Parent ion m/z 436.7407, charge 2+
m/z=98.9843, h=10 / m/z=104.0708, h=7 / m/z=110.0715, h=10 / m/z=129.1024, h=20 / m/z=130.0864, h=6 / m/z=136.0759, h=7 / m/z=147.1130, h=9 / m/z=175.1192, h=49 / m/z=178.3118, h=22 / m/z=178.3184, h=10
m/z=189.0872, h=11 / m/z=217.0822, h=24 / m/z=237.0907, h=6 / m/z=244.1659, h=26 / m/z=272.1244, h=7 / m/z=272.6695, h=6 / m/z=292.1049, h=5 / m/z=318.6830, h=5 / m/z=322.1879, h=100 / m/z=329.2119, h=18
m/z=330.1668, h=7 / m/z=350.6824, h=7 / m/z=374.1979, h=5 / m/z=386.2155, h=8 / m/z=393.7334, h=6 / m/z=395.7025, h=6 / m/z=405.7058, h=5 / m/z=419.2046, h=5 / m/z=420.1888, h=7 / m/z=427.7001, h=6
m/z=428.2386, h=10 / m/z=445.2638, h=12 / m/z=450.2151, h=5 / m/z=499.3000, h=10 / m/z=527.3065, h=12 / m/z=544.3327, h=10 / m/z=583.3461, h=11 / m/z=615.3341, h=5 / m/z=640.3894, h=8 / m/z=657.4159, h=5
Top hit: KEELEPK
Certainty: low, 55%
Observed mass: 871.467 Da
Peak identities: {"y1-H2O": 129.1024, "y1-NH3": 130.0864, "y1": 147.1130, "y2": 244.1659, "y5": 615.3341}

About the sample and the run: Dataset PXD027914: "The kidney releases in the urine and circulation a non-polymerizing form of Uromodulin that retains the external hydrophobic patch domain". Sample from Homo sapiens. Sample details: method: Orbitrap Fusion Lumos, trypsin digest, EThcD. The digestion used trypsin. Note that fragmentation was by HCD.